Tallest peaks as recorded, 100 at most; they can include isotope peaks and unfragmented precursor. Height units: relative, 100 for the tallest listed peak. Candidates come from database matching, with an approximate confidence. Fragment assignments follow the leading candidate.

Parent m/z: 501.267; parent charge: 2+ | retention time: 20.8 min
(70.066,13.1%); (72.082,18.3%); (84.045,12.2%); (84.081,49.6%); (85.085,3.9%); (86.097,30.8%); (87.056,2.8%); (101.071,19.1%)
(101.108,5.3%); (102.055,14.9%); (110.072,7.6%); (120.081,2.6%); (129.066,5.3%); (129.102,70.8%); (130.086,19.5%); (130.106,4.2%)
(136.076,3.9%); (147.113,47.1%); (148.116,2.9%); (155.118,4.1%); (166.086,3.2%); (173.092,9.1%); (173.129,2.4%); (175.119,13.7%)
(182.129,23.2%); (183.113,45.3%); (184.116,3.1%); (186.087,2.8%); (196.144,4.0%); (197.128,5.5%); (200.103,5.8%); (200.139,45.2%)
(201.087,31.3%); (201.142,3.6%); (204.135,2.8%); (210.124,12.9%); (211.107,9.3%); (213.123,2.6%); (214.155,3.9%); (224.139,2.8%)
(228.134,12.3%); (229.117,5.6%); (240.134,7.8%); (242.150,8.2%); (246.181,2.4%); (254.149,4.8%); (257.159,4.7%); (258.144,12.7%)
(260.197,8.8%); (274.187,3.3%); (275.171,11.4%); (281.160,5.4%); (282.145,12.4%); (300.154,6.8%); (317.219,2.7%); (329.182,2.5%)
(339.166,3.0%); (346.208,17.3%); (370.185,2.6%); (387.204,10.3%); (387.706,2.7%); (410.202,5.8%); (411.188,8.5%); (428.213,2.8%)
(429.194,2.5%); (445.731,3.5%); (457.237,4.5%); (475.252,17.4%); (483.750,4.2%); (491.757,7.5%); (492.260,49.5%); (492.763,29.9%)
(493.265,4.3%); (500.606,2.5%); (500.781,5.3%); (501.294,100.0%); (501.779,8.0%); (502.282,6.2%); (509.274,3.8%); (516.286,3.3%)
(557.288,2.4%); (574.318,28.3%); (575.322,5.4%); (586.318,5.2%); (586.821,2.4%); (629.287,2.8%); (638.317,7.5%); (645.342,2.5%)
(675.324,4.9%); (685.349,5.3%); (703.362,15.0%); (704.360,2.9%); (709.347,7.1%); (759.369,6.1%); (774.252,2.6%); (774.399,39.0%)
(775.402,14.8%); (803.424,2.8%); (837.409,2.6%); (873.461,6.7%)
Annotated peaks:
72.082: V immonium
84.045: E-H2O immonium
84.081: K-NH3 immonium
85.085: K-NH3 immonium M+1
101.071: a1
101.108: K immonium
102.055: E immonium
129.102: y1-H2O
130.086: y1-NH3
130.106: y1-H2O M+1
147.113: y1
148.116: y1 M+1
173.092: int(AE-CO)
200.103: int(AQ)
200.139: a2
201.087: int(AE)
201.142: a2 M+1
210.124: b2-H2O
211.107: b2-NH3
228.134: b2
229.117: int(EV)
257.159: y2-H2O
258.144: y2-NH3
275.171: y2
281.160: b3-H2O
282.145: b3-NH3
300.154: int(VAE)
329.182: y3-NH3
346.208: y3
410.202: b4-H2O
411.188: b4-NH3
428.213: b4
429.194: int(AEVE)
457.237: y4-H2O
475.252: y4
492.260: prec-H2O 2+
492.763: prec-H2O 2+ M+1
493.265: prec-H2O 2+ M+2
509.274: b5-H2O
557.288: y5-NH3
574.318: y5
575.322: y5 M+1
638.317: b6-H2O
685.349: y6-H2O
703.362: y6
704.360: y6 M+1
709.347: b7-H2O
774.399: y7
775.402: y7 M+1
837.409: b8-H2O
873.461: y8
Leading candidate: QVAEVEAQK
Reliability: 99%
Elemental formula: C42H72N12O16 | Explained intensity: 64% | Protein match: Golgin subfamily A member 4 (GOLGA4, Q13439) | Order not fixed by the main ion series: none

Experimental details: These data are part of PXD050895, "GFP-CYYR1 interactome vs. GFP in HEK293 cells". Organism(s): Homo sapiens. Sample details: strain: HEK293; material: cell lysate; extract: GFP-Trap affinity pull-down. Protease used: trypsin. Instrument: Q Exactive HF-X, HCD.